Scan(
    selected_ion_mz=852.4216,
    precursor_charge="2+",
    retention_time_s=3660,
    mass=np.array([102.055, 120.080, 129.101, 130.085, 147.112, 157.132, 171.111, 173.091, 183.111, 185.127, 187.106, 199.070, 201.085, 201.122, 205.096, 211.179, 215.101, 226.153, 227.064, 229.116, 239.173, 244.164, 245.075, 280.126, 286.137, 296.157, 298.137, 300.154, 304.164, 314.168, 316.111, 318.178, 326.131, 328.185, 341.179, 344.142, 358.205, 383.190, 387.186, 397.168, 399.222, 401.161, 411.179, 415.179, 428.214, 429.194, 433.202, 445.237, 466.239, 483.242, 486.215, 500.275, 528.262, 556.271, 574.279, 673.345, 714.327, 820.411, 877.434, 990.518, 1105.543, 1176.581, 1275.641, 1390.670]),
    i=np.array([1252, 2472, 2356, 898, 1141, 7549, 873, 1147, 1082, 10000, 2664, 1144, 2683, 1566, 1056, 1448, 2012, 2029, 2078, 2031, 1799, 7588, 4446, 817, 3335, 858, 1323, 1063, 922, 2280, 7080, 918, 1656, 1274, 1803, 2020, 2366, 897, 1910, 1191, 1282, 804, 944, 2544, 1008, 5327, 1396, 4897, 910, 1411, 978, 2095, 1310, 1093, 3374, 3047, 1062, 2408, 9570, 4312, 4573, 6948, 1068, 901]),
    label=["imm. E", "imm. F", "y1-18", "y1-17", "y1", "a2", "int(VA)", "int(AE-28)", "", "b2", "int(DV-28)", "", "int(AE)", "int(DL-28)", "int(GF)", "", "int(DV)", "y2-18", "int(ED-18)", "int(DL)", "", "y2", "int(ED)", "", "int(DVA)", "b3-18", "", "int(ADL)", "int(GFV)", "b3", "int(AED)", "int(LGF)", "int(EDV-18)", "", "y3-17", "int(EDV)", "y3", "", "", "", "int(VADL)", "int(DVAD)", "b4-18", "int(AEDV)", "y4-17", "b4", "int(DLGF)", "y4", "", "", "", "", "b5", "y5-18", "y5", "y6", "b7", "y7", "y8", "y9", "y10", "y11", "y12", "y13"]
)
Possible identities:
#1 LAEDVADLGFVESNPK | confident
Modifications: none
Molecular formula: C75H118N18O27
Calculated monoisotopic mass: 1702.8414 Da
Mass error: -7.5 ppm
Matched intensity: 88%
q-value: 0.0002
Source protein: Translation initiation factor IF-3 (infC, O88060)
Measured neutral mass: 1702.829 Da

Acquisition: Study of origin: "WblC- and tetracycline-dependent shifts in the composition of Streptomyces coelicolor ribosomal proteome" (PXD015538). Species: Streptomyces coelicolor A3(2). The sample: strain: A3(2); material: 70S ribosome fraction; genotype: wild type; treatment: untreated. The digestion used trypsin. The mass spectrometer used was Q Exactive, with HCD as the fragmentation method.